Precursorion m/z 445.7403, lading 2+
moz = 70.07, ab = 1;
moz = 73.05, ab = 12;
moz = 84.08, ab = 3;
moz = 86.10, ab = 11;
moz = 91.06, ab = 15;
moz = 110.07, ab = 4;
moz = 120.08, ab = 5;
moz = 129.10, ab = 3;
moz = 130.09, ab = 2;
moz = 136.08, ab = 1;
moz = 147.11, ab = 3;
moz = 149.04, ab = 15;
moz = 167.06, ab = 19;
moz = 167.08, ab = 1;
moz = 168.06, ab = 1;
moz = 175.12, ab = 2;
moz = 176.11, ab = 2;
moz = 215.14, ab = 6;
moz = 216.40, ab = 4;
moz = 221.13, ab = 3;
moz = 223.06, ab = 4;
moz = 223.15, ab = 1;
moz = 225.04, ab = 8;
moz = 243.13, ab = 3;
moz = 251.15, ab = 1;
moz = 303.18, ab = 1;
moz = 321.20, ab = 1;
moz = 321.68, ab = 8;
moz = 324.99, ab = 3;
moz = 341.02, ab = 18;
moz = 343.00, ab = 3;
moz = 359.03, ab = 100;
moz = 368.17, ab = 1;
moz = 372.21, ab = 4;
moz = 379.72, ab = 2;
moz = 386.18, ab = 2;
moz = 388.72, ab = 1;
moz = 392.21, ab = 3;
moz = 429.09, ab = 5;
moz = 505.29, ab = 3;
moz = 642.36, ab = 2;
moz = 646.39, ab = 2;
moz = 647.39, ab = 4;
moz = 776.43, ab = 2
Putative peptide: FTHITSGK, very strong, 99%
Modified residues: none
Elemental formula: C40H63N11O12
Precursor error: +0.3 ppm
Matched intensity: 19%
Protein match: N-acetylgalactosaminyltransferase 7 (Galnt7, Q80VA0)
Location: 617-624
Protein's organism: Mus musculus
Observed mass: 889.466 Da
Matched peaks: 84.08 (imm K-NH3), 86.10 (imm L/I), 110.07 (imm H), 120.08 (imm F), 129.10 (y1-H2O), 130.09 (y1-NH3), 147.11 (y1), 221.13 (a2), 321.68 (y6(2+)), 368.17 (b3-H2O), 372.21 (y7(2+)), 386.18 (b3), 392.21 (y4), 505.29 (y5), 642.36 (y6)

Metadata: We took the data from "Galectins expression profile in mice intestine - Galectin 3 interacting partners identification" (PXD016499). The sample is from Mus musculus. Experimental condition: strain: C57BL/6; material: jejunum enterocytes. The sample was digested using trypsin. The fragmentation method was HCD.